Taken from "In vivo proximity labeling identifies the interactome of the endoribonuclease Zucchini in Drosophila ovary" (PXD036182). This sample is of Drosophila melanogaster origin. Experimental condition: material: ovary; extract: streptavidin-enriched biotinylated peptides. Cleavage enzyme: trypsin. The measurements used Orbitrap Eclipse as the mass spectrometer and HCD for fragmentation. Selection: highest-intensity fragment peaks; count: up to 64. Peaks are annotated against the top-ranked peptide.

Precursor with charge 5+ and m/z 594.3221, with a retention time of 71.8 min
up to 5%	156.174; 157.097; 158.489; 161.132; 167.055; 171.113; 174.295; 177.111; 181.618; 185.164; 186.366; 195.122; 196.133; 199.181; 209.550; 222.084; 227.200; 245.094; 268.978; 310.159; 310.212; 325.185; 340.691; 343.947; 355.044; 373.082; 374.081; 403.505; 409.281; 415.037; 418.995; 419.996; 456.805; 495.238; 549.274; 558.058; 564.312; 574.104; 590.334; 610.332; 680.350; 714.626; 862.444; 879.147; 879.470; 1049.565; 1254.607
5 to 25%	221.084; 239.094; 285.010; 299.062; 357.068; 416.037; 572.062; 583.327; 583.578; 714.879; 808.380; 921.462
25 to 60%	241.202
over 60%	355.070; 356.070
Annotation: 921.462 (y7), 808.380 (y6), 564.312 (y4), 610.332 (y10^2+), 862.444 (y21^3+), 1049.565 (y8), 171.113 (b2)
Sequence: IGVLDESRM(+15.99)KLDYVLGLKIEDFLER (probable)
Chemical formula: C133H219N33O41S | Theoretical neutral mass: 2966.5787 Da | Precursor error: -1.5 ppm | Matched intensity: 7% | Cleavages seen: 7 of 24 | Source protein: Small ribosomal subunit protein uS4 (RpS9, P55935) | Protein positions: 85-109 | Taxon: Drosophila melanogaster | Precursor neutral mass: 2966.574 Da | Order taken from the database: I1-G2, V3-L4, D5-L15, G16-L17, E20-D21, F22-R25